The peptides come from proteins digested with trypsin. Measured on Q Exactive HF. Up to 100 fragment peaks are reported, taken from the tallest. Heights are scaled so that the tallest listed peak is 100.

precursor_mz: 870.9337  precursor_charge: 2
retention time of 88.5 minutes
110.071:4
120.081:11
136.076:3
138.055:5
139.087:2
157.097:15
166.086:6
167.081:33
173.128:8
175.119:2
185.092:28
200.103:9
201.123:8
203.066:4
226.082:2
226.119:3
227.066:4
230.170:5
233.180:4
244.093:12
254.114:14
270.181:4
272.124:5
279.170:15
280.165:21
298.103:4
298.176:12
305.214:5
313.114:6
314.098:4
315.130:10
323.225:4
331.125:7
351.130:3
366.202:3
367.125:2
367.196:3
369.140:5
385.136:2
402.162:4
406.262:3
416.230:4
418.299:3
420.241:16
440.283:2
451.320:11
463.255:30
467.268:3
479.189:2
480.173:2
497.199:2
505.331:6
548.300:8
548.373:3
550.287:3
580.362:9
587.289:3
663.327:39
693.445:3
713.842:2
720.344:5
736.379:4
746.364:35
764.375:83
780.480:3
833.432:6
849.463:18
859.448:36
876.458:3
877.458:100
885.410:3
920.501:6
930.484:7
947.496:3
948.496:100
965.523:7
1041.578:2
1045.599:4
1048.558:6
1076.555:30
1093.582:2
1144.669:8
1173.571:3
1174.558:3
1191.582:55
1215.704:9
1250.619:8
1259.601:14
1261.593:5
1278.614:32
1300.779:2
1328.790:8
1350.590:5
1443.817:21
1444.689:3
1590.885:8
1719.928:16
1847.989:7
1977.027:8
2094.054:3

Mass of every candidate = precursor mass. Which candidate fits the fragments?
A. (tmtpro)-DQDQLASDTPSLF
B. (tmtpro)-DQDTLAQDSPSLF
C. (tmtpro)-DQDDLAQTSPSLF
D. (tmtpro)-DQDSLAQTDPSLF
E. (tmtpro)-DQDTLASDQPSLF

Candidate B, (tmtpro)-DQDTLAQDSPSLF. How many b and y ions does each candidate match? 8 for A, 14 for B, 10 for C, 8 for D and 11 for E.

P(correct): 0.99
Labelled peaks: b6 948.50, b5 877.46, b4 764.38, b8 1191.58, b3 663.33, b5-H2O 859.45, b4-H2O 746.36, internal SP-H2O 167.08, b9 1278.61, b7 1076.56, y4 463.26, internal SP 185.09, internal PSL-H2O 280.17, a5 849.46, b1 420.24, internal SP-CO 157.10, y2 279.17, internal SPS-H2O 254.11, internal QD 244.09, internal PSL 298.18, F immonium 120.08, internal AQD 315.13, internal AQ 200.10, a9 1250.62, b2 548.30, internal SL 201.12, internal SL-CO 173.13, internal QDS 331.13, b6-H2O 930.48, a6 920.50, y1 166.09, internal QDS-H2O 313.11, a7 1048.56, tag ion 305.21, internal SPS 272.12, b9-NH3 1261.59, a4 736.38, internal DS 203.07, internal AQDS 402.16, y5 550.29, b11-H2O 1444.69, b8-H2O 1173.57, y3 366.20, b8-NH3 1174.56